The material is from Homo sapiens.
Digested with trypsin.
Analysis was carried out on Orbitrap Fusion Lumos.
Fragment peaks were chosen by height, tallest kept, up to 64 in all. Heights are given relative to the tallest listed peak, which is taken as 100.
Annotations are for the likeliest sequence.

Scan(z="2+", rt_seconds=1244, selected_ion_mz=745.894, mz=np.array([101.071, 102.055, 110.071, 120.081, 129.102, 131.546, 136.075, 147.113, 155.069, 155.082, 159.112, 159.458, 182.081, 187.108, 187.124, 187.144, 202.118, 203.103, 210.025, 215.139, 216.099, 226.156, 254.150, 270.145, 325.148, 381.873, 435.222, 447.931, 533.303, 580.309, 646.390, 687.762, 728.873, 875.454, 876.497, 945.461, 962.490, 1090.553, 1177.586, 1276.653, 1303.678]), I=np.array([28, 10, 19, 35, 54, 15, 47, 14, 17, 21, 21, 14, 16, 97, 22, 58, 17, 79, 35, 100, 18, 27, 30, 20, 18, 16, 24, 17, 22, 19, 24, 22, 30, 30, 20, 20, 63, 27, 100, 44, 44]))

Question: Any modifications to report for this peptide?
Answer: Modifications to report: none.

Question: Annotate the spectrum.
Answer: 1177.586 is y(11); 215.139 is b(2); 962.490 is y(9); 187.144 is a(2); 1276.653 is y(12); 875.454 is y(8); 101.071 is immonium Q; 1090.553 is y(10); 646.390 is y(6); 533.303 is y(5); 945.461 is y(9)-NH3

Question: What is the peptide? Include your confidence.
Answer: TLVSQSNDLSSLRA
Confidence in the match: 99%